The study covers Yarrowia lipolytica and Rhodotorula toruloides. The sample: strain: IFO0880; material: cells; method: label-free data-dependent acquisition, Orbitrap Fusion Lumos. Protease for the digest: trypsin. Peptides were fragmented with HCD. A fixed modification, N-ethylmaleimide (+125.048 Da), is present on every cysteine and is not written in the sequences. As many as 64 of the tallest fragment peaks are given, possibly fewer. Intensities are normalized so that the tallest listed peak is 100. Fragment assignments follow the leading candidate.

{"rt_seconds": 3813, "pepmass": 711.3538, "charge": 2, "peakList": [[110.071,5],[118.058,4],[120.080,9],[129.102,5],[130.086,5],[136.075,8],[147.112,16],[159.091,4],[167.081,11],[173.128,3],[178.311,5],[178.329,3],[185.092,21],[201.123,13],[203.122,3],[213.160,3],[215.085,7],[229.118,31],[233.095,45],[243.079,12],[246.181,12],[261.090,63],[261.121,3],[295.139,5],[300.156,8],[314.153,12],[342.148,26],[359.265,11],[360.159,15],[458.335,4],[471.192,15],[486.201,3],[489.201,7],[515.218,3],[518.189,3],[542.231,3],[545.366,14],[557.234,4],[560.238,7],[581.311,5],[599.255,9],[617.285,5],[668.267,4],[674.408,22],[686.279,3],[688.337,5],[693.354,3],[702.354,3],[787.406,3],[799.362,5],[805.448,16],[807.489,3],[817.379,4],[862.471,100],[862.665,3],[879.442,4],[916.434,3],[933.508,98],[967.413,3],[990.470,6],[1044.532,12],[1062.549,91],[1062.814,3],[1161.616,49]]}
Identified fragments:
* 147.112 = y1
* 246.181 = y2
* 359.265 = y3
* 458.335 = y4
* 545.366 = y5
* 674.408 = y6
* 805.448 = y7
* 862.471 = y8
* 933.508 = y9
* 1062.549 = y10
* 1161.616 = y11
* 581.311 = y11(2+)
* 261.090 = b2
* 360.159 = b3
* 489.201 = b4
* 560.238 = b5
* 129.102 = y1-H2O
* 130.086 = y1-NH3
* 1044.532 = y10-H2O
* 243.079 = b2-H2O
* 342.148 = b3-H2O
* 471.192 = b4-H2O
* 542.231 = b5-H2O
* 233.095 = a2
* 702.354 = prec-H2O(2+)
* 201.123 = int VE-CO
* 213.160 = int VL
* 229.118 = int VE
* 300.156 = int VEA
Top candidate: EMVEAGMESVLVK [near certain]
Modifications: none
Elemental formula: C60H104N14O21S2
Error: -0.8 ppm
Share of listed intensity explained: 80%
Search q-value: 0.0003
Precursor neutral mass: 1420.693 Da